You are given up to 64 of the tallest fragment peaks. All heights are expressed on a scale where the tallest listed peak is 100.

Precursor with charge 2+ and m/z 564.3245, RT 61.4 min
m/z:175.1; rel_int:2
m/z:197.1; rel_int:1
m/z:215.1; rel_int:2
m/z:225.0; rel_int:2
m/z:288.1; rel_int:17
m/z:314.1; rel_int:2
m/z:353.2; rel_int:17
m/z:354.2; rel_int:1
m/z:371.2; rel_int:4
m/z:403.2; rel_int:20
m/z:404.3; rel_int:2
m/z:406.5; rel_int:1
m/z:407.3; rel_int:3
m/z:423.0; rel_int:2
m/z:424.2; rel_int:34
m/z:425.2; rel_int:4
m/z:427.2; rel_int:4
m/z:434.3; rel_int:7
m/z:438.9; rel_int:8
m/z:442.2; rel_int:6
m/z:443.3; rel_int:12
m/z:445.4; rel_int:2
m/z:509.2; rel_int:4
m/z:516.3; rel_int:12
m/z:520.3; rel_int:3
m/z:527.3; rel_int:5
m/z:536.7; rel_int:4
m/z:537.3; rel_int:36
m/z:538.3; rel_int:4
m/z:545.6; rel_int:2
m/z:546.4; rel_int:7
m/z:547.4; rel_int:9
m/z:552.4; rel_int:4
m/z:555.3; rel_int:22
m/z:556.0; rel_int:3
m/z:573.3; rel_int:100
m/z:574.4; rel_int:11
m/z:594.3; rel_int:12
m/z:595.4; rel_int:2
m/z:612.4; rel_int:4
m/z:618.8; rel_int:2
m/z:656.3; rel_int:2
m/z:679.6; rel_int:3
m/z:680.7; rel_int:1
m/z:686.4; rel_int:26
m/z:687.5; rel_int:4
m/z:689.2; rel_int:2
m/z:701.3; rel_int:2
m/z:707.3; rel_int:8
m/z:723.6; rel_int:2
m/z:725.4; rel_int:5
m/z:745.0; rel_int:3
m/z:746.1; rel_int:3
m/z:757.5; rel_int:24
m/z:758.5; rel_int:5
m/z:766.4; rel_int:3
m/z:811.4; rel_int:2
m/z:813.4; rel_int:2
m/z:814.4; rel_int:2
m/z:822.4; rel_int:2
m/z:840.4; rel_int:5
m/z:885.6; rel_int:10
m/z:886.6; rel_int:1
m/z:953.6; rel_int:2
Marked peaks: 175.1 [y1] | 215.1 [a2] | 288.1 [y2] | 353.2 [b3-H2O] | 371.2 [b3] | 403.2 [y3] | 404.3 [y3+i] | 424.2 [b4-H2O] | 442.2 [b4] | 443.3 [y8^2] | 516.3 [y4] | 527.3 [a5] | 537.3 [b5-H2O] | 573.3 [y5] | 574.4 [y5+i] | 594.3 [b6-H2O] | 595.4 [b6-H2O+i] | 612.4 [b6] | 686.4 [y6] | 687.5 [y6+i] | 707.3 [b7-H2O] | 725.4 [b7] | 757.5 [y7] | 758.5 [y7+i] | 822.4 [b8-H2O] | 840.4 [b8] | 885.6 [y8] | 886.6 [y8+i] | 953.6 [b9]
Peptide candidates:
  ELQALGLDIR: very high, 99%
Modified residues: none
Chemical formula: C49H86N14O16
Calculated monoisotopic mass: 1126.6346 Da
Protein: DNA-directed RNA polymerase subunit beta (rpoB, A0A1M5ZRY5)
Position in protein: 1196-1205
Precursor neutral mass: 1126.634 Da

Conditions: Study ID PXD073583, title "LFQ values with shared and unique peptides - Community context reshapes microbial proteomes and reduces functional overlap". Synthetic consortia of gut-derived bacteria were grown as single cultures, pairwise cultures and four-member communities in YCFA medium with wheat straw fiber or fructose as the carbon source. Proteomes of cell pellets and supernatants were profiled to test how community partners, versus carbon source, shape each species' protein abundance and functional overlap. The sample: medium: YCFA medium. Digestion enzyme: trypsin. The method of fragmentation was CID. MS2 resolution: low (0.5 m/z tolerance).